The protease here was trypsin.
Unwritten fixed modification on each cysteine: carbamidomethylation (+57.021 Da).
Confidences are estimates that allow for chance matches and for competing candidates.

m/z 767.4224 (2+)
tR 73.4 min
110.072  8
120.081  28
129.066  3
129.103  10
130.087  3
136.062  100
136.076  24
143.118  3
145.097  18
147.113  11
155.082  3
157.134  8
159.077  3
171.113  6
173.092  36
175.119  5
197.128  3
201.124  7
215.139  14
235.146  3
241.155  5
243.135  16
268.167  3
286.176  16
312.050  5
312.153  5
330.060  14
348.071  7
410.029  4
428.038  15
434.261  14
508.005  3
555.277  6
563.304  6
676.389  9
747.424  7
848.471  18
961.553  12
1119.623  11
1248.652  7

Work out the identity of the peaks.
147.113 y1 | 434.261 y4 | 563.304 y5 | 676.389 y6 | 747.424 y7 | 848.471 y8 | 961.553 y9 | 1119.623 y11 | 173.092 b2 | 286.176 b3 | 129.103 y1-H2O | 130.087 y1-NH3 | 155.082 b2-H2O | 268.167 b3-H2O | 555.277 b6-H2O | 145.097 a2

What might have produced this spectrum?
TAIESALTALESSLK
Probability correct: 99%

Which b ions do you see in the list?
b2 and b3.

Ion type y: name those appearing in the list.
y1, y4, y5, y6, y7, y8, y9 and y11.

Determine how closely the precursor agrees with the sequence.
A theoretical m/z of 767.4222 puts the error at +0.3 ppm.

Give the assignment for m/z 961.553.
At m/z 961.553: y9, corresponding to the last 9 residues (LTALESSLK), charge 1+.